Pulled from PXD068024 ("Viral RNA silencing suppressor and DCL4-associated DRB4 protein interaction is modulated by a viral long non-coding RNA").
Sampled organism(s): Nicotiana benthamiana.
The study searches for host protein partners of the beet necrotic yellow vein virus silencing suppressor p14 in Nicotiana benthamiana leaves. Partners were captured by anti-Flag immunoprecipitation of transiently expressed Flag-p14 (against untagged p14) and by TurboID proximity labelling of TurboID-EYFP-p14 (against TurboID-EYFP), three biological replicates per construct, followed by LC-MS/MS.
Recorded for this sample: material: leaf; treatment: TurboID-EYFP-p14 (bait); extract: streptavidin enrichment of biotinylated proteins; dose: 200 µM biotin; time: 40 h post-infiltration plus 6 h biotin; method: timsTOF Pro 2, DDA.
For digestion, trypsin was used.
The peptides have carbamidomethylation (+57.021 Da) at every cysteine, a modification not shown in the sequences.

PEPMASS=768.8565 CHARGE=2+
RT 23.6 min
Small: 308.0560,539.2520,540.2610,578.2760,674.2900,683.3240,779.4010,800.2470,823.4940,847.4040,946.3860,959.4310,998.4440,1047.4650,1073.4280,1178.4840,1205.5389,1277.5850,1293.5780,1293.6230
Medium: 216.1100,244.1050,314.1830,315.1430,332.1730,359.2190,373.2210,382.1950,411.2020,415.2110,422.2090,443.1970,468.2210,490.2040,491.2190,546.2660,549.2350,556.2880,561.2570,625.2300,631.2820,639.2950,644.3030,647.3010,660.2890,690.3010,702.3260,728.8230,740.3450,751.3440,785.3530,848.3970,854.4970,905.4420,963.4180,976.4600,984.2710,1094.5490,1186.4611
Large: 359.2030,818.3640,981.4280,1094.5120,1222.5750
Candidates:
1. GWAQLYQESDPSR [99%]
Theoretical neutral mass: 1535.7005 Da; Precursor error: -1.3 ppm; Explained intensity: 68%; Bonds covered: 9 of 12; From protein: Methylenetetrahydrofolate reductase (LOC107832493, A0A1S4DQY5)
Assigned peaks: [(216.1100, "a2"), (244.1050, "b2"), (315.1430, "b3"), (359.2030, "y3"), (415.2110, "a4"), (443.1970, "b4"), (491.2190, "y8²⁺"), (539.2520, "b5-NH3"), (556.2880, "b5"), (561.2570, "y5"), (647.3010, "y11²⁺"), (690.3010, "y6"), (702.3260, "b6-NH3"), (740.3450, "y12²⁺"), (818.3640, "y7"), (847.4040, "b7"), (959.4310, "b8-NH3"), (963.4180, "y8-H2O"), (976.4600, "b8"), (981.4280, "y8"), (1094.5120, "y9"), (1205.5389, "y10-NH3"), (1222.5750, "y10"), (1293.6230, "y11")]